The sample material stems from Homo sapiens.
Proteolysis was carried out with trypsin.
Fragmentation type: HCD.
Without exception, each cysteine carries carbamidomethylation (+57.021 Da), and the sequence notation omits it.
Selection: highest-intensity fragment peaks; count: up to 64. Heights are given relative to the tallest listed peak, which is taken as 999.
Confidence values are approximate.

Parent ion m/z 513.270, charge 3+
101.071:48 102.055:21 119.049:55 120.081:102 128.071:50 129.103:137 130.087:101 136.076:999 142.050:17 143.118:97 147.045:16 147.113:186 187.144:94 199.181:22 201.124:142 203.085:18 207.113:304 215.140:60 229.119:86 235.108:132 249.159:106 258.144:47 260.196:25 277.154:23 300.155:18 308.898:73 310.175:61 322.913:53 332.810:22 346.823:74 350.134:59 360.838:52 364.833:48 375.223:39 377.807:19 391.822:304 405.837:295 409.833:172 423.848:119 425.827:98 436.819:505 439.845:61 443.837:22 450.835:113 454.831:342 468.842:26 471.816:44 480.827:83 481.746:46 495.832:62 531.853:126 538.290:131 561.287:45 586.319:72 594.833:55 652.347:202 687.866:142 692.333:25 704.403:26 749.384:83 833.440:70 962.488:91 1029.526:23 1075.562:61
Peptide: YADLLEESRSVQK
Conf.: 99%
Molecular formula: C66H108N18O24 | Calculated mass: 1536.7784 Da | Cleavages seen: 8 of 12 | Observed mass: 1536.788 Da | Residues the ladder does not order: S8-Q12
Assignments: [(101.071, "Q immonium"), (102.055, "E immonium"), (129.103, "y1-H2O"), (130.087, "y1-NH3"), (136.076, "Y immonium"), (147.113, "y1"), (207.113, "a2"), (235.108, "b2"), (258.144, "y2-NH3"), (300.155, "internal ADL"), (350.134, "b3"), (481.746, "y8²⁺"), (538.290, "y9²⁺"), (586.319, "y10-NH3²⁺"), (594.833, "y10²⁺"), (652.347, "y11²⁺"), (687.866, "y12²⁺"), (704.403, "y6"), (833.440, "y7"), (962.488, "y8"), (1075.562, "y9")]